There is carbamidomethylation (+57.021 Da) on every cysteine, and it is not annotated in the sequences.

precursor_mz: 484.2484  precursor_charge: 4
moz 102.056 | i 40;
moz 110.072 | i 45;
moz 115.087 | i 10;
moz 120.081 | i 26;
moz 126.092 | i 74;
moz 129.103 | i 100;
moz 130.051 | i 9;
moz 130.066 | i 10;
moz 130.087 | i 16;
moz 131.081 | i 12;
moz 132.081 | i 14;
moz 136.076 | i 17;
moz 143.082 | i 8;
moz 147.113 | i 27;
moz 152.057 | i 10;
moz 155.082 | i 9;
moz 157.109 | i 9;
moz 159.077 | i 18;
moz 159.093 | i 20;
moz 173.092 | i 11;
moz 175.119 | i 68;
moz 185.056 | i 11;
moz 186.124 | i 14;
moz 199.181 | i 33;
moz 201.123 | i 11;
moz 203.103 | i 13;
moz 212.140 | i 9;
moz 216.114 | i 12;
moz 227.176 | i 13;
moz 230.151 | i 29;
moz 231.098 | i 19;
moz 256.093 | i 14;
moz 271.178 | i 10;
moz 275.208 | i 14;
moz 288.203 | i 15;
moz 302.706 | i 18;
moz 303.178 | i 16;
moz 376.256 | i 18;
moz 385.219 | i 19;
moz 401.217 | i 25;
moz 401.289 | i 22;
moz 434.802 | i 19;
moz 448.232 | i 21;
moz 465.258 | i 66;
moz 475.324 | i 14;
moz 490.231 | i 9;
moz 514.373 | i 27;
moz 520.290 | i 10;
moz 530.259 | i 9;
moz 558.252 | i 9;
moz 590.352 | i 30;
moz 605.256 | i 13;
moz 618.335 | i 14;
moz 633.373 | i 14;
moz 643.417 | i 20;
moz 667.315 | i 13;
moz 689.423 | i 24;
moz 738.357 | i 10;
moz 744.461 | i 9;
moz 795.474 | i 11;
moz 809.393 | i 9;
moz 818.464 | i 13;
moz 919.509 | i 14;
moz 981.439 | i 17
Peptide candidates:
* IGKGDAEDSAATEVDVTKK (confidence 90%)
Modified residues: none
Theoretical neutral mass: 1932.9640 Da
Error: +0.2 ppm
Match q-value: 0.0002
Organism: Neurospora crassa
Neutral mass: 1932.964 Da
Fragment assignments:
147.113 y1+ +K
275.208 y2+ +K
376.256 y3+ +T
126.092 y3+++
475.324 y4+ +V
590.352 y5+ +D
689.423 y6+ +V
818.464 y7+ +E
919.509 y8+ +T
129.103 y1-H2O+
130.087 y1-NH3+
102.056 imm(E)

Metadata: Source organism: Neurospora crassa. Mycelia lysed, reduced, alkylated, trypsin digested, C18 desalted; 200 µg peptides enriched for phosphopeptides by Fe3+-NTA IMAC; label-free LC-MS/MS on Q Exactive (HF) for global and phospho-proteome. Conditions of this sample: strain: FGSC 2489; genotype: wild type; medium: Vogel's salts, pre-grown on 2% sucrose; treatment: glucomannodextrins; dose: 2 mM; time: 2 minute; extract: IMAC phosphopeptide enrichment. Digestion enzyme: trypsin.